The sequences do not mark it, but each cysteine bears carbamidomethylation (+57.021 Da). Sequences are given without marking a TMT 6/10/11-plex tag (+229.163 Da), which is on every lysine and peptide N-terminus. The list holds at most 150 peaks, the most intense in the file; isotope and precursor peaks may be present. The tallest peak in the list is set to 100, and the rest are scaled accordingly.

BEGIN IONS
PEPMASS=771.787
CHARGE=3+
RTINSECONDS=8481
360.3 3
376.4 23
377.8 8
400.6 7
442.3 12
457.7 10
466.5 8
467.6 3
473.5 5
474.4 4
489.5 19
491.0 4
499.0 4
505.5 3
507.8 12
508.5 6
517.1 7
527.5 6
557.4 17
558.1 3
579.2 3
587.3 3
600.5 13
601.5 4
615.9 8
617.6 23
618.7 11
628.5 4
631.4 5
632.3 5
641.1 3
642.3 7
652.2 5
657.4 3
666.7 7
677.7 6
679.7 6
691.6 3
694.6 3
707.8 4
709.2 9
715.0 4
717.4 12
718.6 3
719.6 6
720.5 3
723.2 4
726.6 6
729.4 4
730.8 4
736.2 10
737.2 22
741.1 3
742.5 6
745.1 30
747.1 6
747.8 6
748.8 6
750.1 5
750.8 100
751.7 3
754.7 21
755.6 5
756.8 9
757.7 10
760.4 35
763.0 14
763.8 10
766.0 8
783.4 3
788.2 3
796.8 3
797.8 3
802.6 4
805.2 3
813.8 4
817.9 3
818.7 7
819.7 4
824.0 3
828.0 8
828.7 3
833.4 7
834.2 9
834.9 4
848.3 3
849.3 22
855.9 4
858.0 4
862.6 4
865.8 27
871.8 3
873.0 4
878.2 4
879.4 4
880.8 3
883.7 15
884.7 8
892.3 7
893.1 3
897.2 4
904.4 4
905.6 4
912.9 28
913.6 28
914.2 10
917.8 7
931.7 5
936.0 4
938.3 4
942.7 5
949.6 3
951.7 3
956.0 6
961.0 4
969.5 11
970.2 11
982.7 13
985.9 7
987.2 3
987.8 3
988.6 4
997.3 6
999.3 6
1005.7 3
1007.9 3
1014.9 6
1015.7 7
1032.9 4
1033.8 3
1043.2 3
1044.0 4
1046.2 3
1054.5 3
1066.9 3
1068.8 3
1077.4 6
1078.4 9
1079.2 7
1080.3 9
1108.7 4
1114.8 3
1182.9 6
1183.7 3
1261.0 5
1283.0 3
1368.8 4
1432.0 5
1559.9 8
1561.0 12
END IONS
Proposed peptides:
1. STISVTLTVEAVEHQIK [0.99]
Calculated monoisotopic mass: 2312.3357 Da; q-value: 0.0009; Protein: Titin (Ttn, A2ASS6); Position in protein: 1545-1561; Observed mass: 2312.339 Da
Ion assignments:
376.4,y1
442.3,y5++
489.5,y2
557.4,b9-H2O++
600.5,b4-H2O or y3-NH3
617.6,y3
618.7,y3 M+1
754.7,y4
755.6,y4 M+1
766.0,parent-H2O+++
818.7,b6
819.7,b6 M+1
849.3,b14++
883.7,y5
884.7,y5 M+1
931.7,b7
969.5,b16++
982.7,y6
1559.9,b13

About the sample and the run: Sampled organism(s): Mus musculus. Conditions of this sample: strain: Diversity Outbred; material: heart; mixed in run: 10 mice of ages 6, 12 and 18 months, both sexes. Digest: trypsin. Instrument and fragmentation method: Orbitrap Fusion, CID. Fragment masses are of low resolution, good to about 0.5 m/z.